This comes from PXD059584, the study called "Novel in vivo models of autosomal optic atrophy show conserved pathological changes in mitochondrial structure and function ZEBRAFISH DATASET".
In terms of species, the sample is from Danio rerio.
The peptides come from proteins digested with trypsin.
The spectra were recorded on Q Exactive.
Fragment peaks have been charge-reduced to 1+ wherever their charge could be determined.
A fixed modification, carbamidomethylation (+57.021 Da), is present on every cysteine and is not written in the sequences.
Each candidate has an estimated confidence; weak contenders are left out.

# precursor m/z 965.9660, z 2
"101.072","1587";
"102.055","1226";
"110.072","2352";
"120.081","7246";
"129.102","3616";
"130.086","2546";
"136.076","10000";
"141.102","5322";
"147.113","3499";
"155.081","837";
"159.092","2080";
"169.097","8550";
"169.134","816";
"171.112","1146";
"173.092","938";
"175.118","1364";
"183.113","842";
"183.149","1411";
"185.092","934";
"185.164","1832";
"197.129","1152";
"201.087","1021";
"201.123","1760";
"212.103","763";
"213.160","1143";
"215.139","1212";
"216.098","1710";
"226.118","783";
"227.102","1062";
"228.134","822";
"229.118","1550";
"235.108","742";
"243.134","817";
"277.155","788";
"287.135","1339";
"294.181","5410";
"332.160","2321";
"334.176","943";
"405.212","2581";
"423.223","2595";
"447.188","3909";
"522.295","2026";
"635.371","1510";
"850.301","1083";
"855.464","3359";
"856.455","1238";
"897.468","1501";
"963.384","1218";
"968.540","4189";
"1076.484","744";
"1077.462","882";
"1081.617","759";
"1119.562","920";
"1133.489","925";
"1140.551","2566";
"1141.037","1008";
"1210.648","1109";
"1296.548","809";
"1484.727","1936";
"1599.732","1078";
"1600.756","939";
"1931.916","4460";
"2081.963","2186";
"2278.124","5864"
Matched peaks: y1 = 147.113, y2 = 294.181, y3 = 423.223, y4 = 522.295, y5 = 635.371, y7 = 855.464, y8 = 968.540, y9 = 1081.617, y10 = 1210.648, y13 = 1484.727, b2 = 169.097, b3 = 332.160, b4 = 447.188, b8 = 850.301, b9 = 963.384, b10 = 1076.484, b11 = 1133.489, b12 = 1296.548, y1-H2O = 129.102, y1-NH3 = 130.086, y2-NH3 = 277.155, y3-H2O = 405.212, a2 = 141.102, internal LG = 171.112, internal LV-CO = 185.164, internal VE-CO = 201.123, internal LV = 213.160, internal EI-CO = 215.139, internal VE = 229.118, internal AY = 235.108, internal EI = 243.134, internal LGY = 334.176, Imm-E = 102.055, Imm-F = 120.081, Imm-Y = 136.076
Hits:
1) PAYDGGCEILGYLVEFK | 0.99
Mods: only the fixed ones
Elemental formula: C89H131N19O27S
Calculated monoisotopic mass: 1929.9183 Da
Precursor mass error: -0.4 ppm
Intensity explained: 67%
Backbone bonds with an ion: 13 of 16
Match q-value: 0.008
Precursor neutral mass: 1929.917 Da
Order not fixed by the main ion series: P1-A2, G5-C7